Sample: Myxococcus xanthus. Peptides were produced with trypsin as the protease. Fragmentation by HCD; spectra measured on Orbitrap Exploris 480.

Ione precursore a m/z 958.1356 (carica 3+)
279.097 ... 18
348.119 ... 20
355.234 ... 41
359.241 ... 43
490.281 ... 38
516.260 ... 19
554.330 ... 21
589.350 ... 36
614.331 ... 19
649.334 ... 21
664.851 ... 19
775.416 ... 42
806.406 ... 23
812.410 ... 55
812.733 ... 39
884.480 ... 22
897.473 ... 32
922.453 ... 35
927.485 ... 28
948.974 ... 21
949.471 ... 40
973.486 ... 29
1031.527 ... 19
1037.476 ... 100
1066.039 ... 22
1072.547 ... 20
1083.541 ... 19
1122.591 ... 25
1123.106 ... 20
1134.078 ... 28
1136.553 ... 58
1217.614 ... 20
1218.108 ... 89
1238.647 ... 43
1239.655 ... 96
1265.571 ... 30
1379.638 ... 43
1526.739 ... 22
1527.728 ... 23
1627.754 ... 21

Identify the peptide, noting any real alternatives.
* LIQAQSTAAM[Oxidation]LTTFNEVDM[Oxidation]GEVMALR	confident, 99%

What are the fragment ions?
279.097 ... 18 none
348.119 ... 20 none
355.234 ... 41 b3
359.241 ... 43 y3
490.281 ... 38 y4
516.260 ... 19 none
554.330 ... 21 b5
589.350 ... 36 y5
614.331 ... 19 none
649.334 ... 21 none
664.851 ... 19 none
775.416 ... 42 y7
806.406 ... 23 none
812.410 ... 55 none
812.733 ... 39 none
884.480 ... 22 b9
897.473 ... 32 none
922.453 ... 35 y8
927.485 ... 28 none
948.974 ... 21 none
949.471 ... 40 none
973.486 ... 29 none
1031.527 ... 19 b10
1037.476 ... 100 y9
1066.039 ... 22 none
1072.547 ... 20 y10-64
1083.541 ... 19 none
1122.591 ... 25 none
1123.106 ... 20 none
1134.078 ... 28 none
1136.553 ... 58 y10
1217.614 ... 20 none
1218.108 ... 89 none
1238.647 ... 43 none
1239.655 ... 96 none
1265.571 ... 30 y11
1379.638 ... 43 y12
1526.739 ... 22 none
1527.728 ... 23 none
1627.754 ... 21 y14

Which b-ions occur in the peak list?
b3, b5, b9 and b10.

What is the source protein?
Dihydrolipoyllysine-residue succinyltransferase component of 2-oxoglutarate dehydrogenase complex (BHS09_30195, A0AAE6G5D2), residues 184 to 209 (shared; other genes: 1).